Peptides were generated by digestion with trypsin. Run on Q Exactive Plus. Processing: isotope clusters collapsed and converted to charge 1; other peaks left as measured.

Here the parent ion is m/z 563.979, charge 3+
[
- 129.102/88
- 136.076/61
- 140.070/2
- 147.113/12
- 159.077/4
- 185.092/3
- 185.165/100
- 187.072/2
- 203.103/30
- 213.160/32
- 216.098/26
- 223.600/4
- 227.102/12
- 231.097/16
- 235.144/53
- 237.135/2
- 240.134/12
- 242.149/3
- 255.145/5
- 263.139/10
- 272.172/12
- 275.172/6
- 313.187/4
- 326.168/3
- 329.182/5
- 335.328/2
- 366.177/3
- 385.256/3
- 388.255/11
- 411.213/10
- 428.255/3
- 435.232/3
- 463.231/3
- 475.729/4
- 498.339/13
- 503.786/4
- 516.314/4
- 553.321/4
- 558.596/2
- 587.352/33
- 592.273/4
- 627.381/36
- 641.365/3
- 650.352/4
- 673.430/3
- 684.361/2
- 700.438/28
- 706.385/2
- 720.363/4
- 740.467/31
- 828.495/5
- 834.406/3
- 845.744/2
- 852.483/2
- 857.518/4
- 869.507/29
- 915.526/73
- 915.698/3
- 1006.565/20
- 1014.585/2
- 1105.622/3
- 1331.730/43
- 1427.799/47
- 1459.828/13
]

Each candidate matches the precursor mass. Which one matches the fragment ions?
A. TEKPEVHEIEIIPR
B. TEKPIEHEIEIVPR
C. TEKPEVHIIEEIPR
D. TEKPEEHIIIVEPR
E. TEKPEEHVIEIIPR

Candidate A. Totals of matched b and y ions: 16 for A, 5 for B, 12 for C, 6 for D and 11 for E.

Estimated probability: 0.99
Labelled peaks: a2 203.103, b2 231.097, y2-NH3 255.145, y2 272.172, internal PEV 326.168, internal EVH 366.177, y3 385.256, b7++ 411.213, internal PEVH 463.231, b8++ 475.729, y4 498.339, y8++ 503.786, y9++ 553.321, internal PEVHE 592.273, y5 627.381, b6 684.361, y6 740.467, y7-NH3 852.483, y7 869.507, y8 1006.565, y9 1105.622, y11 1331.730, y12 1459.828